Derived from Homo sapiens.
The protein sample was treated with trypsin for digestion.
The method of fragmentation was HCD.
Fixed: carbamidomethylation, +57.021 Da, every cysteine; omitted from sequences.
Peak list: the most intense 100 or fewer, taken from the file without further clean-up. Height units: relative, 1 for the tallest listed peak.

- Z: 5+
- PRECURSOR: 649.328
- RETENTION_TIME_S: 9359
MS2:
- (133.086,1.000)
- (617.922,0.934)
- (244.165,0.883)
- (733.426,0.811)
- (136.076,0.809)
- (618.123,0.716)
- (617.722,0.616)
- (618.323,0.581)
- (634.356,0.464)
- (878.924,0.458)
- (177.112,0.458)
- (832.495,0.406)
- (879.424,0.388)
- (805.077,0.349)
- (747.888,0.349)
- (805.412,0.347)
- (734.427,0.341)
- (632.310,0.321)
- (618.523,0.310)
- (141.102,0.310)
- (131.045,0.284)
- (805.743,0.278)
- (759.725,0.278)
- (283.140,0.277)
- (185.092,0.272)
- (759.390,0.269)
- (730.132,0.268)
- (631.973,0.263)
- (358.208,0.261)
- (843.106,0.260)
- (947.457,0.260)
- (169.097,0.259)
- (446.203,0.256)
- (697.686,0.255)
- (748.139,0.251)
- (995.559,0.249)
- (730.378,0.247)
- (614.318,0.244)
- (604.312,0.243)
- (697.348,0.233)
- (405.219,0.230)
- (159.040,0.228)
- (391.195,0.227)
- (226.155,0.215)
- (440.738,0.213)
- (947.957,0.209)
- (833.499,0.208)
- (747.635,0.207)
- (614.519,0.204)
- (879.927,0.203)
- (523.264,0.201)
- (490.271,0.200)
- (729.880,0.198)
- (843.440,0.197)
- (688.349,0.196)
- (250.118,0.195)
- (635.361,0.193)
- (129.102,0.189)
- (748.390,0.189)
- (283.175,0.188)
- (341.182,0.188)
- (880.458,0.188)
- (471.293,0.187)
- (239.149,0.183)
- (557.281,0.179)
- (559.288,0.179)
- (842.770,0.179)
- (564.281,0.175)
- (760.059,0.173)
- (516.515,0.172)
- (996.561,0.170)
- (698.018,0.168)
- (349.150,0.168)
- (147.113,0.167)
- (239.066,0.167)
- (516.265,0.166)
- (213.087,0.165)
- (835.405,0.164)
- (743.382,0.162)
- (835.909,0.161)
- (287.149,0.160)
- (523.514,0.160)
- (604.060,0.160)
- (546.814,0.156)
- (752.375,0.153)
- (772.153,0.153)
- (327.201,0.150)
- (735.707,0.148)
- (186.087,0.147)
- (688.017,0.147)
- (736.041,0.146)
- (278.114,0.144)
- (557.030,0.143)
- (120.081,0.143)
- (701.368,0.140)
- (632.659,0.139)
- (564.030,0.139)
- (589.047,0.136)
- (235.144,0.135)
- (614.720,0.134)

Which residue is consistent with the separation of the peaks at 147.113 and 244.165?
Delta = 97.052; match: proline (P) (residue mass 97.053).

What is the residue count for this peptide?
Residue count: 29.

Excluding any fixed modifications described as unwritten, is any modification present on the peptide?
Yes, the peptide has carbamylation on the N-terminus.

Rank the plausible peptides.
[Carbamyl]-DPANYILHAVLVHSGDNHGGHYVVYLNPK
Probability: 0.99

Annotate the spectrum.
y1-H2O: 129.10
a1: 131.05
imm Y: 136.08
y1: 147.11
b1: 159.04
y2-H2O: 226.16
y2: 244.17
PAN internal: 283.14
y3-NH3: 341.18
ANY internal: 349.15
y3: 358.21
NYI internal: 391.20
PANY internal: 446.20
y4: 471.29
y15^3: 557.28
PANYI internal: 559.29
y28^5: 617.72
y28^5 13C: 617.92
y28^5 13C2: 618.12
y28^5 13C3: 618.32
y17^3: 631.97
y17^3 13C: 632.31
y5: 634.36
y5 13C: 635.36
y6: 733.43
y6 13C: 734.43
y20^3: 735.71
y20^3 13C: 736.04
y21^3: 759.39
y21^3 13C: 759.73
y21^3 13C2: 760.06
y22^3: 805.08
y22^3 13C: 805.41
y22^3 13C2: 805.74
y7: 832.50
y7 13C: 833.50
y15^2: 835.41
y15^2 13C: 835.91
y23^3: 842.77
y23^3 13C: 843.11
y23^3 13C2: 843.44
y16^2: 878.92
y16^2 13C: 879.42
y16^2 13C2: 879.93
y24^3: 880.46
y17^2: 947.46
y17^2 13C: 947.96
y8: 995.56
y8 13C: 996.56